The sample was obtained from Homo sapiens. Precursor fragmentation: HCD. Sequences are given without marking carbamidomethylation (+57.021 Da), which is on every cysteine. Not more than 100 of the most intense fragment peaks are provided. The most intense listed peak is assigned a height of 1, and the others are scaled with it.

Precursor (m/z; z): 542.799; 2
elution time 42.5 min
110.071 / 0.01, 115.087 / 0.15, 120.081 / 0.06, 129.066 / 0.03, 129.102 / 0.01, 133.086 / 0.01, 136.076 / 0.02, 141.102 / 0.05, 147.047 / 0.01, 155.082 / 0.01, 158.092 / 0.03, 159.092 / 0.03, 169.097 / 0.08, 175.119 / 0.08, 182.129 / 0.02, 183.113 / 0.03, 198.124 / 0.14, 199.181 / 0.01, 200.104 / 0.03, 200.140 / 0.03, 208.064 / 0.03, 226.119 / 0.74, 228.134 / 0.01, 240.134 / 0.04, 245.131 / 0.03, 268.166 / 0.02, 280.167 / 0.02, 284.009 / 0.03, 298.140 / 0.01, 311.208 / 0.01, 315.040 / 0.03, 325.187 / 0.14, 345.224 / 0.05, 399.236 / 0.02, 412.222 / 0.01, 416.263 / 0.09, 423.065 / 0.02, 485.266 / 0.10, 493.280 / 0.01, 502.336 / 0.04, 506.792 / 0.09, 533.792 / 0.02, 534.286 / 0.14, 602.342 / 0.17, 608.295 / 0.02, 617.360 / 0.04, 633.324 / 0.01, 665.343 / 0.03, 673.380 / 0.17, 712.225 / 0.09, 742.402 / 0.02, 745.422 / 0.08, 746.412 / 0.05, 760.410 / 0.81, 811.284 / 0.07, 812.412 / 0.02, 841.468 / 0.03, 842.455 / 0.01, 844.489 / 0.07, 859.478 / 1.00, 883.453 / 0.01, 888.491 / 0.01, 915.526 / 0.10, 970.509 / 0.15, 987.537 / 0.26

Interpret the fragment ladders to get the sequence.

For the precursor at m/z 542.799 in charge state 2+, the neutral mass is 1083.583 Da.

Starting from water plus a proton (19.018), the y series reads from the C-terminus:
y1 175.119: +156.101 = R
y3 345.224: +170.105 = possibly A + V, or G + L/I (order not shown)
y4 416.263: +71.039 = A
y5 602.342: +186.079 = W
y6 673.380: +71.038 = A
y7 760.410: +87.030 = S
y8 859.478: +99.068 = V
y9 987.537: +128.059 = Q
Difference between MH+ and the last y ion: 97.05 = P

Series: b; read from: N-terminus; start: a proton (1.007):
b2 226.119: +225.112 = possibly P + Q (order not shown)
b3 325.187: +99.068 = V
b4 412.222: +87.035 = S

These steps get as far as PQVSAWA{170.105}R, leaving the gaps open.

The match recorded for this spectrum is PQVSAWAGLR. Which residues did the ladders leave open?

GL accounts for the 170.105 gap (calc. 170.106).
The whole peptide comes to 1083.583 Da, against 1083.583 measured.

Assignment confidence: very strong, 99%
Interpreted peaks:
ion	m/z
y1	175.119
y3	345.224
y4	416.263
y5	602.342
y6	673.380
y7	760.410
y8	859.478
y9	987.537
b2	226.119
b3	325.187
b4	412.222
y1-NH3	158.092
y4-NH3	399.236
y7-H2O	742.402
y8-H2O	841.468
y8-NH3	842.455
y9-NH3	970.509
y9-H2O²⁺	485.266
a2	198.124
prec-H2O²⁺	533.792
prec-NH3²⁺	534.286
int(AG)	129.066
int(QV-CO)	200.140
int(QV)	228.134
W immonium	159.092